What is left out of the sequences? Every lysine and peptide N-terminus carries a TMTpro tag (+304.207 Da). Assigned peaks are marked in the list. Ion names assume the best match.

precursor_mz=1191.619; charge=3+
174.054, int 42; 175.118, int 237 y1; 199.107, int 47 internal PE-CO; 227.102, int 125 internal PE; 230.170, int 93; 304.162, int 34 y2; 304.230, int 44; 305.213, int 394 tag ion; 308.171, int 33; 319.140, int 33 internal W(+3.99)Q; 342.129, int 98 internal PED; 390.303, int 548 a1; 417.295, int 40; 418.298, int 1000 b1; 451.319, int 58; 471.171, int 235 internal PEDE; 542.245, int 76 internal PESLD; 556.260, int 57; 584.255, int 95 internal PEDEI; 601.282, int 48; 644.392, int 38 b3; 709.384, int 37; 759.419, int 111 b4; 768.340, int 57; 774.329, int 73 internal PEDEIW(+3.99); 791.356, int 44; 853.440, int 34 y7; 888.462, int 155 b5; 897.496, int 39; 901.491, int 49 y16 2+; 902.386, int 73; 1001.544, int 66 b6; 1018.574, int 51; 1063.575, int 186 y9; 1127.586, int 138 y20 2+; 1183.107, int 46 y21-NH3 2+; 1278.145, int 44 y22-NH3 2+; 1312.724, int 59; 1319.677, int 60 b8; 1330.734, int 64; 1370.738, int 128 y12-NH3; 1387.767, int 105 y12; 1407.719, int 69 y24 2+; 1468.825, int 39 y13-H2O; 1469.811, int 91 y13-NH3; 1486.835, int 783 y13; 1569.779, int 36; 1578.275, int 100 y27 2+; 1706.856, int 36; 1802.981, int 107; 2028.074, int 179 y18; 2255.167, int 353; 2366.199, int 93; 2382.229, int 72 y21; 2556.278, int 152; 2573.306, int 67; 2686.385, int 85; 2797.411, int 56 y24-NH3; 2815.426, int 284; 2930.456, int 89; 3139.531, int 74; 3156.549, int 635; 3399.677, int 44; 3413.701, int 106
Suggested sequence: IPEDEIW(+3.99)QPEPESLDVPARPITSTFLER
Estimated probability: 0.90
Elemental formula: C154[13C]7H251N37[15N]2O52; Calculated monoisotopic mass: 3571.8371 Da; Bonds covered: 15 of 27; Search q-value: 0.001; Organism: Mus musculus; Measured neutral mass: 3571.835 Da

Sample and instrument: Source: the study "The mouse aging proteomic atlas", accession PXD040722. In terms of species, the sample is from Mus musculus. Experimental condition: strain: C57BL/6J; genotype: wild type; mixed in run: ages 6, 15, 24 and 30 months. Cleavage enzyme: trypsin. The spectra were recorded on Orbitrap Fusion Lumos.